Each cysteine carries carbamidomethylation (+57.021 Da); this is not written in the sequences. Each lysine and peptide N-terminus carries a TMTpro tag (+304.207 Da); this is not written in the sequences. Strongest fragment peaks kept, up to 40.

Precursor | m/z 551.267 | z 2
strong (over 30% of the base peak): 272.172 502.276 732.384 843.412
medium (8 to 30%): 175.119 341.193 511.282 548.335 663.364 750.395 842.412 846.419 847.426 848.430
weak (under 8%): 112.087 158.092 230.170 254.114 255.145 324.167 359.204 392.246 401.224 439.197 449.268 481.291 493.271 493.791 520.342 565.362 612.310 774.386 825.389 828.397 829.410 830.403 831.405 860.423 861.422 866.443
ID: SGVDS(ph)PR, probability 0.99
Modified residues: phosphorylation on S5
Share of listed intensity explained: 57%
Backbone bonds with an ion: 6 of 6
From protein: WAS/WASL-interacting protein family member 1 (WIPF1, O43516)
Protein positions: 405-411
Measured neutral mass: 1100.519 Da
Ion assignments:
mz,ion
502.276,prec-H3PO4²⁺
272.172,y2
732.384,b5-H3PO4
175.119,y1
663.364,b4
548.335,b3
341.193,y3-H3PO4
449.268,b2
520.342,a3
255.145,y2-NH3
112.087,Imm-R-NH3
392.246,b1
158.092,y1-NH3
612.310,y6-H3PO4

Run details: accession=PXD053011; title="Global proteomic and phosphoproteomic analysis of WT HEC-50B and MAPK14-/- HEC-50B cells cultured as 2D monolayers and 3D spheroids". The sample under study is from Homo sapiens. Sample conditions: strain: HEC-50B; material: cells; time: 12 days culture; extract: phosphopeptides (Fe-NTA enrichment); mixed conditions: wild type and MAPK14 knockout, 2D monolayer and 3D spheroid; fraction: 4. Digest: trypsin. How were the spectra acquired? On Orbitrap Exploris 480, using HCD.